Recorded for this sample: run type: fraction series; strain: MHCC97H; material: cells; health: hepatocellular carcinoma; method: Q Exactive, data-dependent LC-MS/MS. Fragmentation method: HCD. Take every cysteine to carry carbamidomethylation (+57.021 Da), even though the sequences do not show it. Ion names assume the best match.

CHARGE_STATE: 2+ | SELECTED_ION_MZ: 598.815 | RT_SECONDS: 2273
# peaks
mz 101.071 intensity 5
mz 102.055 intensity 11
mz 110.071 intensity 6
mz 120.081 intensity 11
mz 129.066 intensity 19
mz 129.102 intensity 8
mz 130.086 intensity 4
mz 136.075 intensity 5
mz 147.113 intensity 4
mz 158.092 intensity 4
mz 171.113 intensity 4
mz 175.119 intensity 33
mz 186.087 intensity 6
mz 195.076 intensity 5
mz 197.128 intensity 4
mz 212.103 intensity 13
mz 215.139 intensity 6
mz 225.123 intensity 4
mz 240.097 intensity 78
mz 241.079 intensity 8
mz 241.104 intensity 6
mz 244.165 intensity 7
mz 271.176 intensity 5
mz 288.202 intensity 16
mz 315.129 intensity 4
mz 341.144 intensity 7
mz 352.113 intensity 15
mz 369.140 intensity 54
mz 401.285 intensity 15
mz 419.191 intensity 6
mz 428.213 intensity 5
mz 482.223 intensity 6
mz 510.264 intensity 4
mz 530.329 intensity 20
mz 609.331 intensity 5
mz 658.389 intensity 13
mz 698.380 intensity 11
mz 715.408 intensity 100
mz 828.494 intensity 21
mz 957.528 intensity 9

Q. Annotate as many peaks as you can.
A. 175.12 is y1 +R, 288.20 is y2 +L, 401.29 is y3 +L, 530.33 is y4 +E, 658.39 is y5 +Q, 715.41 is y6 +G, 828.49 is y7 +L, 957.53 is y8 +E, 240.10 is b2 +[Gln->pyro-Glu]-QQ, 369.14 is b3 +E, 482.22 is b4 +L, 158.09 is y1-NH3, 271.18 is y2-NH3, 698.38 is y6-NH3, 352.11 is b3-NH3, 212.10 is a2, 341.14 is a3, 171.11 is int(LG), 186.09 is int(GQ), 315.13 is int(GQE), 428.21 is int(QELG), 101.07 is imm. Q, 102.06 is imm. E

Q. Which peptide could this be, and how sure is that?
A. [Gln->pyro-Glu]-QQELGQELLR (confidence 99%)

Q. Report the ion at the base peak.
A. Ion y6 is the peak at m/z 715.408: the last 6 residues (GQELLR), charge 1+.

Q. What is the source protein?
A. Alpha-ketoglutarate-dependent dioxygenase alkB homolog 4 (ALKBH4, Q9NXW9), residues 283 to 292.

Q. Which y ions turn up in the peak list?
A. y1, y2, y3, y4, y5, y6, y7 and y8.